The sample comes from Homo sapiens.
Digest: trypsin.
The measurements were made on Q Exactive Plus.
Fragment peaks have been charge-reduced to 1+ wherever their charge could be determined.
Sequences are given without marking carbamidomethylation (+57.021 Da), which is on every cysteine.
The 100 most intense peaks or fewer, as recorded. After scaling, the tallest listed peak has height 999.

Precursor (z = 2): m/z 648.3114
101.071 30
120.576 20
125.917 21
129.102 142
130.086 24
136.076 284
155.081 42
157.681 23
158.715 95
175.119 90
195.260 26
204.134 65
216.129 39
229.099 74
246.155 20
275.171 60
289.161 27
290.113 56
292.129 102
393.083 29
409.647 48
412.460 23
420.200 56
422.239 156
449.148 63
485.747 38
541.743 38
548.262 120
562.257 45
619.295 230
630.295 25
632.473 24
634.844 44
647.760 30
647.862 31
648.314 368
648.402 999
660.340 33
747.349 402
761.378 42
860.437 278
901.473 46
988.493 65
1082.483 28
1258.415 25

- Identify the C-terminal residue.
  R = arginine.

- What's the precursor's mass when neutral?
  Applying (m/z − 1.00728) × 2 yields 1294.608 Da.

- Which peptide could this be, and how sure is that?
  GSYQLQAQMNR
Posterior probability: 99%

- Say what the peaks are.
  Imm-Q 101.07
Imm-Y 136.08
y1 175.12
y2 289.16
b3-H2O 290.11
int. YQ 292.13
y3 420.20
y4 548.26
y5 619.30
y6 747.35
y7 860.44
y8 988.49

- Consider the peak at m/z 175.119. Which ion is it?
  The peak at m/z 175.119 comes from y1, that is, the last residue (R), charge 1+.

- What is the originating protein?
  WD repeat-containing protein 13 (WDR13, Q9H1Z4), residues 115 to 125.